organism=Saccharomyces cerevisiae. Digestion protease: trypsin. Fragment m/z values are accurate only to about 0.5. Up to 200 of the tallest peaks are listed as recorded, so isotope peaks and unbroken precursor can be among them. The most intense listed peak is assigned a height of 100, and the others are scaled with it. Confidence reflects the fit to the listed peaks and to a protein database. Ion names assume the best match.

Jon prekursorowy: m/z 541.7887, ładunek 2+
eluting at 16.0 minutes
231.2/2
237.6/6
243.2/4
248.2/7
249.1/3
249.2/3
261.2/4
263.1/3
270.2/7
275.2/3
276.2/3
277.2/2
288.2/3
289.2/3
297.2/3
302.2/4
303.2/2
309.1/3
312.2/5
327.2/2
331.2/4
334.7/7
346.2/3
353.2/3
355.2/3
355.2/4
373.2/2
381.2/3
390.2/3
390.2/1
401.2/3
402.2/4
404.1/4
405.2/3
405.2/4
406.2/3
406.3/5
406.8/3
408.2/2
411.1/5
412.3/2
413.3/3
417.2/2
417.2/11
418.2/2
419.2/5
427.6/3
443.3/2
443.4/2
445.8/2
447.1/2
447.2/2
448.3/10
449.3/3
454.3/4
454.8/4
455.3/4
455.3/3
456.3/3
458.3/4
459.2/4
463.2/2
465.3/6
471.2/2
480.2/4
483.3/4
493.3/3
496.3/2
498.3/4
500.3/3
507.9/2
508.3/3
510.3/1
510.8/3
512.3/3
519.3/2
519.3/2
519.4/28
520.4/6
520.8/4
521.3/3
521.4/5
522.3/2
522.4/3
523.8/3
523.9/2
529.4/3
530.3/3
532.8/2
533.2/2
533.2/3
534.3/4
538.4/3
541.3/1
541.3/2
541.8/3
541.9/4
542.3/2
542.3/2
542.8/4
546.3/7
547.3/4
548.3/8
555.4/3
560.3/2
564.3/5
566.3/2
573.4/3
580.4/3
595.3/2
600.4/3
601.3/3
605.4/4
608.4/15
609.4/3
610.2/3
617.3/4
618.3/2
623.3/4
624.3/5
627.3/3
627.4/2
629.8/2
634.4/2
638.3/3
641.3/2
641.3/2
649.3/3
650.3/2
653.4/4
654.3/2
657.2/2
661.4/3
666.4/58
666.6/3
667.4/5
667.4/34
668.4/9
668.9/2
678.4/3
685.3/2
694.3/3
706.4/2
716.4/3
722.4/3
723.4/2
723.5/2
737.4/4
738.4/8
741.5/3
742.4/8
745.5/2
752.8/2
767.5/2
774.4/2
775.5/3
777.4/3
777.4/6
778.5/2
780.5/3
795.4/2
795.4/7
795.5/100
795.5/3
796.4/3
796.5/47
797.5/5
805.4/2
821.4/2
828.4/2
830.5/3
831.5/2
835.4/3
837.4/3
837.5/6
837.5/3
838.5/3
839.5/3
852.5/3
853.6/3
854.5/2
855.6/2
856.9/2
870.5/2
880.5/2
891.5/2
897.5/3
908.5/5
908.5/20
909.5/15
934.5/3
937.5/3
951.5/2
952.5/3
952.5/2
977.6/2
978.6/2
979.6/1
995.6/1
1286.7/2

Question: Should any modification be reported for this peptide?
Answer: Negative.

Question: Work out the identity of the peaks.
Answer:
mz,ion
248.2,y2
270.2,b3-H2O
288.2,b3
417.2,b4
418.2,b4 13C
448.3,y4
449.3,y4 13C
519.4,y5
520.4,y5 13C
546.3,b5-H2O
564.3,b5
617.3,b6-H2O
618.3,b6-H2O 13C
666.4,y6
722.4,b7
723.4,b7 13C
777.4,y7-H2O
795.5,y7
835.4,b8
908.5,y8

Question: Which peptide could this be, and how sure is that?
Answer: SSIEFASLTK, 99%

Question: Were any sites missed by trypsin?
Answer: Zero.